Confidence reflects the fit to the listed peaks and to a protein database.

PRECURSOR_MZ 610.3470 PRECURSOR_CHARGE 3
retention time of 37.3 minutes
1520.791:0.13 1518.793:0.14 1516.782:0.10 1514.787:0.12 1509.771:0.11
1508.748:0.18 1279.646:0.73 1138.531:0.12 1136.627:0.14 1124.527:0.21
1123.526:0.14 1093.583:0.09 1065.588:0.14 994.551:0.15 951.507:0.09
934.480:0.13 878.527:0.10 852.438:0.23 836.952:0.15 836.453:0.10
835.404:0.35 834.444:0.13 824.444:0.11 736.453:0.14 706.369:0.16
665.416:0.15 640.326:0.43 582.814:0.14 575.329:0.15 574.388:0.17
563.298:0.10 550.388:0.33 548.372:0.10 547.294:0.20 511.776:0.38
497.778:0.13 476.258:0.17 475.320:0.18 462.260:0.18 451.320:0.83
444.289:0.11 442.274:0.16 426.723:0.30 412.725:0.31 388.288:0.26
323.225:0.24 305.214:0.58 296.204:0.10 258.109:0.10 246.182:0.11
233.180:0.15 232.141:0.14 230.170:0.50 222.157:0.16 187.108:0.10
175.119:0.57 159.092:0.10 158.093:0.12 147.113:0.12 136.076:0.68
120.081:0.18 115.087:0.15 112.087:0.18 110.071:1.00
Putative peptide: (tmtpro)-RMMEVAAADVK(tmtpro)
P(correct): 0.99
Other candidates: none close
Modifications: a TMTpro tag on the N-terminus and a TMTpro tag on K11 | Molecular formula: C66[13C]14H139N17[15N]4O22S2 | Mass error: -0.2 ppm | Bond coverage: 7 of 10 | Source protein: Cytosolic non-specific dipeptidase (CNDP2, Q96KP4) | Position in protein: 43-53 | Taxon: Homo sapiens | Measured neutral mass: 1828.019 Da | Stretches of unproven order: R1-E4
Annotated peaks: immonium R-NH3 (112.087); int. AAD (258.109); intact tag (305.214); b4++ (426.723); y1 (451.320); b5++ (476.258); b6++ (511.776); b7++ (547.294); y2 (550.388); b2-NH3 (575.329); b8++ (582.814); b9++ (640.326); y3 (665.416); b3-NH3 (706.369); y4 (736.453); a4 (824.444); b4-NH3 (835.404); b4 (852.438); y6 (878.527); b5-NH3 (934.480); b5 (951.507); a7 (1065.588); b7 (1093.583); b9 (1279.646)

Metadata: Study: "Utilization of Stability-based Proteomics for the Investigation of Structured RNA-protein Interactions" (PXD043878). Taxon: Homo sapiens. Sample conditions: strain: LNCaP; material: nuclear lysate. The proteins had been digested by trypsin. The mass spectrometer used was Orbitrap Exploris 480, with HCD as the fragmentation method.